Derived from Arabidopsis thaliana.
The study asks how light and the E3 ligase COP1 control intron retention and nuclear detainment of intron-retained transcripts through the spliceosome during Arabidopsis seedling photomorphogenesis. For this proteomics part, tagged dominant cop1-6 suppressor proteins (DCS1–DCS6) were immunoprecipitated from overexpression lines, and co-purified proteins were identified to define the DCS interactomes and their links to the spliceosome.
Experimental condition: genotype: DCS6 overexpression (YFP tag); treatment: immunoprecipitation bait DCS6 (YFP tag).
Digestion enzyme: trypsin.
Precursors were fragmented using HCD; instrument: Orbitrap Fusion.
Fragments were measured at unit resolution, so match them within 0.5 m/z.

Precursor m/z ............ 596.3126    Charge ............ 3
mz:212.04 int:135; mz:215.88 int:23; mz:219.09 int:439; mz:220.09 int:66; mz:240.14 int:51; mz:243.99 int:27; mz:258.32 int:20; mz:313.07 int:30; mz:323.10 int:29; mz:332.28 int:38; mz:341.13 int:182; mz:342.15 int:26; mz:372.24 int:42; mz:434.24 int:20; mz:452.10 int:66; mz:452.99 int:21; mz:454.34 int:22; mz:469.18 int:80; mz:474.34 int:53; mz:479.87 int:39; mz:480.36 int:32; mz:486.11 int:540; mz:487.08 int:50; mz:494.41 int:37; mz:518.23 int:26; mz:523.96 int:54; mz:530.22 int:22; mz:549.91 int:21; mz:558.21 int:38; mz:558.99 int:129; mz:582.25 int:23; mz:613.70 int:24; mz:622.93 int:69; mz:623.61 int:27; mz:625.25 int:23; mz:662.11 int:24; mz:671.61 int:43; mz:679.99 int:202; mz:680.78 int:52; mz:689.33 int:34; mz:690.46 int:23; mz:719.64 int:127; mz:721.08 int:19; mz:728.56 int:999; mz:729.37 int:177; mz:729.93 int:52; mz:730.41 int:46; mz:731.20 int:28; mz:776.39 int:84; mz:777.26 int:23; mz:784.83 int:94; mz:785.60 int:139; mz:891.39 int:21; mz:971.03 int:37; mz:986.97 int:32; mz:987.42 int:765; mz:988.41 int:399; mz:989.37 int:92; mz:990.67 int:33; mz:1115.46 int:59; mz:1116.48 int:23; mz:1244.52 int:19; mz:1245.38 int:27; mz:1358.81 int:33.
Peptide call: AFLPNEKPNSSQLWR
Assignment confidence: 99%
Formula: C81H123N23O23; Calculated monoisotopic mass: 1785.9162 Da; Precursor mass error: -0.1 ppm; Matched intensity: 65%; Bond coverage: 9 of 14; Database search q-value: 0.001; Neutral mass: 1785.916 Da; Specificity: one end was not made by the enzyme
Explained peaks:
mz:212.04 int:135 [?]; mz:215.88 int:23 [?]; mz:219.09 int:439 [b2]; mz:220.09 int:66 [?]; mz:240.14 int:51 [?]; mz:243.99 int:27 [?]; mz:258.32 int:20 [?]; mz:313.07 int:30 [?]; mz:323.10 int:29 [?]; mz:332.28 int:38 [b3]; mz:341.13 int:182 [?]; mz:342.15 int:26 [?]; mz:372.24 int:42 [?]; mz:434.24 int:20 [?]; mz:452.10 int:66 [?]; mz:452.99 int:21 [?]; mz:454.34 int:22 [?]; mz:469.18 int:80 [?]; mz:474.34 int:53 [y3]; mz:479.87 int:39 [?]; mz:480.36 int:32 [?]; mz:486.11 int:540 [y12+++]; mz:487.08 int:50 [?]; mz:494.41 int:37 [y8++]; mz:518.23 int:26 [?]; mz:523.96 int:54 [?]; mz:530.22 int:22 [?]; mz:549.91 int:21 [?]; mz:558.21 int:38 [y9++]; mz:558.99 int:129 [?]; mz:582.25 int:23 [?]; mz:613.70 int:24 [?]; mz:622.93 int:69 [y10++]; mz:623.61 int:27 [?]; mz:625.25 int:23 [?]; mz:662.11 int:24 [?]; mz:671.61 int:43 [?]; mz:679.99 int:202 [y11++]; mz:680.78 int:52 [?]; mz:689.33 int:34 [y5]; mz:690.46 int:23 [?]; mz:719.64 int:127 [y12-H2O++]; mz:721.08 int:19 [?]; mz:728.56 int:999 [y12++]; mz:729.37 int:177 [?]; mz:729.93 int:52 [?]; mz:730.41 int:46 [?]; mz:731.20 int:28 [?]; mz:776.39 int:84 [y6]; mz:777.26 int:23 [y6 13C]; mz:784.83 int:94 [y13++]; mz:785.60 int:139 [?]; mz:891.39 int:21 [?]; mz:971.03 int:37 [?]; mz:986.97 int:32 [?]; mz:987.42 int:765 [y8]; mz:988.41 int:399 [y8 13C]; mz:989.37 int:92 [?]; mz:990.67 int:33 [?]; mz:1115.46 int:59 [y9]; mz:1116.48 int:23 [y9 13C]; mz:1244.52 int:19 [y10]; mz:1245.38 int:27 [?]; mz:1358.81 int:33 [y11].